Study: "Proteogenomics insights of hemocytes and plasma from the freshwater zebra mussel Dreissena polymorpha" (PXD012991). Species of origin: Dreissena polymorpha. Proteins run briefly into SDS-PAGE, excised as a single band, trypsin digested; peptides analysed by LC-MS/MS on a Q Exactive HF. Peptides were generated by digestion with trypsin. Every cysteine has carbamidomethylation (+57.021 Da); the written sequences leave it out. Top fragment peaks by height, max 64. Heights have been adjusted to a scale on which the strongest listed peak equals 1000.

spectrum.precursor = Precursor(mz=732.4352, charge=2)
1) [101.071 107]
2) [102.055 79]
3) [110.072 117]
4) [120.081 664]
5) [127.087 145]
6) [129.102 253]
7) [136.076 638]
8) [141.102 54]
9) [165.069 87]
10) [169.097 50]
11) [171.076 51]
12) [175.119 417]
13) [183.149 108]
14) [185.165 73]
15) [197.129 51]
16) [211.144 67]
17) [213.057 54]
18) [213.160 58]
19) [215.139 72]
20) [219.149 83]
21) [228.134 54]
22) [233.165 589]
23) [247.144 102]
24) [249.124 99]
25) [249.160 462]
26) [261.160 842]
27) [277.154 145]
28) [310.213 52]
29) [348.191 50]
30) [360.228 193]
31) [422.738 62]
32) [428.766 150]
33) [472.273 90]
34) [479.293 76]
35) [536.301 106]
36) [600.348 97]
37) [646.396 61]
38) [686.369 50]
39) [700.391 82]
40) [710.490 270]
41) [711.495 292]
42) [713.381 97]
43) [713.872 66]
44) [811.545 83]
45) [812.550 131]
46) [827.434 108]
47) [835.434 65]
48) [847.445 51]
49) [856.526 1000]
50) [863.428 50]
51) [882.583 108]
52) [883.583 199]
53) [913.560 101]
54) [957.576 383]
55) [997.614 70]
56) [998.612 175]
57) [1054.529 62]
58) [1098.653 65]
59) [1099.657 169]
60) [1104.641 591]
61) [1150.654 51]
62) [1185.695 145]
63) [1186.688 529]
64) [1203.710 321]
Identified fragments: 175.119 [y1], 856.526 [y7], 428.766 [y7²⁺], 957.576 [y8], 479.293 [y8²⁺], 1104.641 [y9], 1203.710 [y10], 261.160 [b2], 360.228 [b3], 1185.695 [y10-H2O], 1186.688 [y10-NH3], 233.165 [a2], 183.149 [internal-PL-CO], 185.165 [internal-LV-CO], 197.129 [internal-LT-H2O], 211.144 [internal-PL], 213.160 [internal-LV], 215.139 [internal-LT], 219.149 [internal-VF-CO], 247.144 [internal-VF], 249.124 [internal-FT], 348.191 [internal-VFT], 102.055 [immonium E], 120.081 [immonium F]
Top candidate: FLVFTPLTELKR
Match confidence: 99%
Formula: C71H114N16O17
Theoretical neutral mass: 1462.8548 Da
Precursor error: +0.7 ppm
Intensity explained: 57%
Source protein: ATP-dependent 6-phosphofructokinase (DPMN_022614, A0A9D4NMT4)
Residues: 753-764
Taxon: Dreissena polymorpha
Stretches of unproven order: F1-L2, P6-K11